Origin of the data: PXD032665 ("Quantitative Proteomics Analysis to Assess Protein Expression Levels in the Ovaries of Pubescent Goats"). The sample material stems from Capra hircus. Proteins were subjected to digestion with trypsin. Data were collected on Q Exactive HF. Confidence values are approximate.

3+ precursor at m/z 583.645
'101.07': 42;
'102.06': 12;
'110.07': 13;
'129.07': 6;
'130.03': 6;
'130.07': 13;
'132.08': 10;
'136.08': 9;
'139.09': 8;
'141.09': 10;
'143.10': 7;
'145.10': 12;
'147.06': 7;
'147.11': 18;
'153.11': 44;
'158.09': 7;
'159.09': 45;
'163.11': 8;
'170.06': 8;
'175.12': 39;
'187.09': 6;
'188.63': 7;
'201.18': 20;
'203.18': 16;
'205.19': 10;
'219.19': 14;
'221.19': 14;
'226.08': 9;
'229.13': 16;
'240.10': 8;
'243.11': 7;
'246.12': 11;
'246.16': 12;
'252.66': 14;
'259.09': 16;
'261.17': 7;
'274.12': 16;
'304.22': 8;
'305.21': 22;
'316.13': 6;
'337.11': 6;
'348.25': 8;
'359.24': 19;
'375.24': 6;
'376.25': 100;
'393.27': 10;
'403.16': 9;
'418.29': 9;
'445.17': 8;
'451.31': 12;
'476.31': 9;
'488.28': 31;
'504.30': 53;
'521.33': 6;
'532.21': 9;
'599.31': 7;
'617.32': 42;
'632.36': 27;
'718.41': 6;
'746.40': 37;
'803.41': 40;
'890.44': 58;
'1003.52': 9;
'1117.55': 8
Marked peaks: 175.12 [y1]; 246.16 [y2]; 359.24 [y3]; 488.28 [y4]; 617.32 [y5]; 803.41 [y6]; 890.44 [y7]; 1003.52 [y8]; 1117.55 [y9]; 376.25 [b1]; 504.30 [b2]; 632.36 [b3]; 746.40 [b4]; 158.09 [y1-17]; 229.13 [y2-17]; 599.31 [y5-18]; 348.25 [a1]; 476.31 [a2]; 243.11 [int. QN]; 246.12 [int. SW-28]; 259.09 [int. EE]; 274.12 [int. SW]; 316.13 [int. WE]; 403.16 [int. SWE]; 445.17 [int. WEE]; 532.21 [int. SWEE]; 101.07 [Imm-Q]; 102.06 [Imm-E]; 159.09 [Imm-W]
Likeliest peptide: [iTRAQ8plex]-AQQNLSWEEIAR (99%)
Theoretical neutral mass: 1747.9160 Da; Explained intensity: 64%; Observed mass: 1747.913 Da